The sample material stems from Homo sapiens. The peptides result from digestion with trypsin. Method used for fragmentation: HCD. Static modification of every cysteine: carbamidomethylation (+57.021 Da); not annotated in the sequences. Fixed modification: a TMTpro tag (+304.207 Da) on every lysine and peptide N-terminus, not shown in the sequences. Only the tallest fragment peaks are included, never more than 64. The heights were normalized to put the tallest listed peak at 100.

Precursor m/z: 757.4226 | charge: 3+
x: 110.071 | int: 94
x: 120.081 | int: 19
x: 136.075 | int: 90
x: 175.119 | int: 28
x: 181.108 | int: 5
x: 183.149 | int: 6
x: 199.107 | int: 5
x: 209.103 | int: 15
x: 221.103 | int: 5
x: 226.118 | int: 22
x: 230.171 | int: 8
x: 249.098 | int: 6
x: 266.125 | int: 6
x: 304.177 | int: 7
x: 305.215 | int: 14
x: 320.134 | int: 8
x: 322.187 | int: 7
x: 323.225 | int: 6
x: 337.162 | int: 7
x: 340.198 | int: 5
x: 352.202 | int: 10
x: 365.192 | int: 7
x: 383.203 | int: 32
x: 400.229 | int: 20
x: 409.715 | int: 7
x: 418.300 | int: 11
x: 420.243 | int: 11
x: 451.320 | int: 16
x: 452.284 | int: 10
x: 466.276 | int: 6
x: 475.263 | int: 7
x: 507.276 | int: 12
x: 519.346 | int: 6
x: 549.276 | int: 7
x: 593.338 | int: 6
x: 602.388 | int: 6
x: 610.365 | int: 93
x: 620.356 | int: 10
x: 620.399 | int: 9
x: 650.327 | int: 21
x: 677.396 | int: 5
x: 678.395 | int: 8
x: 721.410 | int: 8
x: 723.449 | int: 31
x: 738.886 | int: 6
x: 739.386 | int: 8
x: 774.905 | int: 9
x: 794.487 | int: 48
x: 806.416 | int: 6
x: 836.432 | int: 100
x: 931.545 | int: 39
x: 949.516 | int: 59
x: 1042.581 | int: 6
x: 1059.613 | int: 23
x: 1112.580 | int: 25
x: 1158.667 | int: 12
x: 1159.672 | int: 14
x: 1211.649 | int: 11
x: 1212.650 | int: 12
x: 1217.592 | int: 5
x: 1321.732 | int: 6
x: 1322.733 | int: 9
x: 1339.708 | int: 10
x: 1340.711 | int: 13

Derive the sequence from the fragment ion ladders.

Precursor neutral mass is 2269.246 Da (m/z 757.4226, charge state 3+).

y series read C-terminus first; origin at water plus a proton (19.018):
y1 175.119: +156.101 = R
y3 400.229: +225.110 = possibly P + Q (order not shown)
y5 610.365: +210.136 = possibly L/I + P (order not shown)
y6 723.449: +113.084 = L/I
y7 794.487: +71.038 = A
y8 931.545: +137.058 = H
y9 1059.613: +128.068 = Q
y10 1158.667: +99.054 = V
y11 1321.732: +163.065 = Y
Difference between MH+ and the last y ion: 948.52 = a gap (residues unknown)

The b ions, taken from the N-terminus, build up from a proton (1.007):
b1 420.243: +419.236 = D with the terminal +304.21
b2 507.276: +87.033 = S
b3 620.356: +113.080 = L/I
b4 721.410: +101.054 = T
b5 836.432: +115.022 = D
b6 949.516: +113.084 = L/I
b7 1112.580: +163.064 = Y
b8 1211.649: +99.069 = V
b9 1339.708: +128.059 = Q

That gives DSLTDLYVQHAL<gap 210.136><gap 225.110>R; these steps do not settle the rest. Any L could be I.

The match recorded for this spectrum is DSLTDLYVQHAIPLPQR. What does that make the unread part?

210.136 = PL (calculated 210.137)
225.110 = PQ (calculated 225.111)
Its calculated mass is 2269.239 Da, and the precursor gives 2269.246.

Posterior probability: 99%
Ion assignments: {"836.432": "b5", "110.071": "imm(H)", "610.365": "y5", "136.075": "imm(Y)", "949.516": "b6", "794.487": "y7", "931.545": "y8", "383.203": "y3-NH3", "723.449": "y6", "175.119": "y1", "1112.580": "b7", "1059.613": "y9", "226.118": "internal PQ", "400.229": "y3", "209.103": "internal HA", "305.215": "cleaved tag", "1159.672": "y10 iso1", "1340.711": "b9 iso1", "507.276": "b2", "1212.650": "b8 iso1", "1158.667": "y10", "420.243": "b1", "1211.649": "b8", "1339.708": "b9", "620.356": "b3", "1322.733": "y11 iso1", "739.386": "b10++ iso1", "721.410": "b4", "337.162": "internal QHA", "365.192": "internal VQH", "322.187": "internal HAI", "593.338": "y5-NH3", "1042.581": "y9-NH3", "738.886": "b10++", "266.125": "internal QH", "466.276": "y8++", "1321.732": "y11", "181.108": "internal HA-CO"}